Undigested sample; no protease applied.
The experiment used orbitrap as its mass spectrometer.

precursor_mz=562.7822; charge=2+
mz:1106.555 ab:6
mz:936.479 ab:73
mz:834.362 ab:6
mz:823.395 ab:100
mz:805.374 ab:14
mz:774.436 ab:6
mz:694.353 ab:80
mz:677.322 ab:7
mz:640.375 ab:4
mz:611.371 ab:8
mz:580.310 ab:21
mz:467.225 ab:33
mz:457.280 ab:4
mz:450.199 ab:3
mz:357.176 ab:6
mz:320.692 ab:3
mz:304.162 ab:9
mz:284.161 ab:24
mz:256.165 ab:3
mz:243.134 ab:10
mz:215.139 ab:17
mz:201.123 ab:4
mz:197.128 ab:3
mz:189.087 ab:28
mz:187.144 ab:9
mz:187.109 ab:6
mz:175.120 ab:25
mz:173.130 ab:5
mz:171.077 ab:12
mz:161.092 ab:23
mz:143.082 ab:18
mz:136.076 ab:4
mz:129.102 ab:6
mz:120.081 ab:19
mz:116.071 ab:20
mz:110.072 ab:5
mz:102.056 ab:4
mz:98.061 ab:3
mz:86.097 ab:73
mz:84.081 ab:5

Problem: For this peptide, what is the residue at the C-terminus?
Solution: R = arginine.

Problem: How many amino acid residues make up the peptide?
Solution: The peptide has 9 residues.

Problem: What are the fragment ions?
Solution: [(175.120, "y1"), (304.162, "y2"), (467.225, "y3"), (580.310, "y4"), (694.353, "y5"), (823.395, "y6"), (936.479, "y7"), (189.087, "b2"), (450.199, "y3-NH3"), (677.322, "y5-NH3"), (171.077, "b2-H2O"), (284.161, "b3-H2O"), (161.092, "a2"), (187.144, "internal TL-CO"), (197.128, "internal TL-H2O"), (215.139, "internal TL"), (243.134, "internal LE"), (357.176, "internal LEN"), (86.097, "Imm-L/I"), (102.056, "Imm-E"), (136.076, "Imm-Y")]

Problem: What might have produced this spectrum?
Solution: STLENLYER [firm, 99%]

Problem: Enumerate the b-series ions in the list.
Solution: b2.

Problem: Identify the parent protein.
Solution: RecQ-like DNA helicase BLM (BLM, P54132), residues 778 to 786.

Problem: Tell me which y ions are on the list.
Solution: y1, y2, y3, y4, y5, y6 and y7.

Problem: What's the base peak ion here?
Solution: m/z 823.395 = y6; the last 6 residues (ENLYER), charge 1+.